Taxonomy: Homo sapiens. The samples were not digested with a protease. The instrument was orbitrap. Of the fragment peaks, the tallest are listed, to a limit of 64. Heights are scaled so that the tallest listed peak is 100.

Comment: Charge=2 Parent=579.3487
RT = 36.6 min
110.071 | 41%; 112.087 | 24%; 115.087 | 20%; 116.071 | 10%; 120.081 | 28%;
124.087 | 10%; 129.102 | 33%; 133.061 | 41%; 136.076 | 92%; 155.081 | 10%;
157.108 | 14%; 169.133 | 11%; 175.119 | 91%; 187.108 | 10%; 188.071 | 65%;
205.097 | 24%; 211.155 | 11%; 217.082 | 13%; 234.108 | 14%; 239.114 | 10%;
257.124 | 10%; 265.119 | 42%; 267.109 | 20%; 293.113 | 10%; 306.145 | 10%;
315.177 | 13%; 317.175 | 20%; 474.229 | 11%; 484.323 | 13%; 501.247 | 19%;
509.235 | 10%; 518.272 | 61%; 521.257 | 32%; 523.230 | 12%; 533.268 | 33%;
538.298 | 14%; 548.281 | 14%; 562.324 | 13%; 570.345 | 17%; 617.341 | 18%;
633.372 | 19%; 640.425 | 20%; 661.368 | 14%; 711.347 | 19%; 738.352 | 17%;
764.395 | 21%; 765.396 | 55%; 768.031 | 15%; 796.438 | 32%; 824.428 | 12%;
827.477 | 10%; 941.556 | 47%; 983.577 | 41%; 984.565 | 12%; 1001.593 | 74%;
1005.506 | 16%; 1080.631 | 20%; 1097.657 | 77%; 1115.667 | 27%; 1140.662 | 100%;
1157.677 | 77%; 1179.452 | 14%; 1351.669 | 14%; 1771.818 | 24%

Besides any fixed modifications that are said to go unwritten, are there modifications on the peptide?
None.

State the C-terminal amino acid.
That is arginine (R).

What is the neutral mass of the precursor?
Take the m/z, subtract 1.00728, multiply what remains by 2, and you get 1156.683 Da.

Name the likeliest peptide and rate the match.
RVFDVPIRR
How sure: 99%

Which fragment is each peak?
y1 +R at 175.119; y5 at 640.425; y8 +VFD at 1001.593; b4 at 518.272; b5 +V at 617.341; b7 +PI at 827.477; b8 +R at 983.577; y1-H2O at 157.108; y8-NH3 at 984.565; b4-NH3 at 501.247; precursor-H2O^2 at 570.345; Imm-R-NH3 at 112.087; Imm-F at 120.081

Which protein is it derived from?
F-box only protein 3 (FBXO3, Q9UK99), residues 456 to 464.

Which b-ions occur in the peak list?
b4, b5, b7 and b8.

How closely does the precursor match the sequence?
Since the calculated m/z is 579.3487, the error works out to -0.1 ppm.

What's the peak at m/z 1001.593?
The peak at m/z 1001.593 belongs to y8, i.e. the last 8 residues (VFDVPIRR), charge 1+.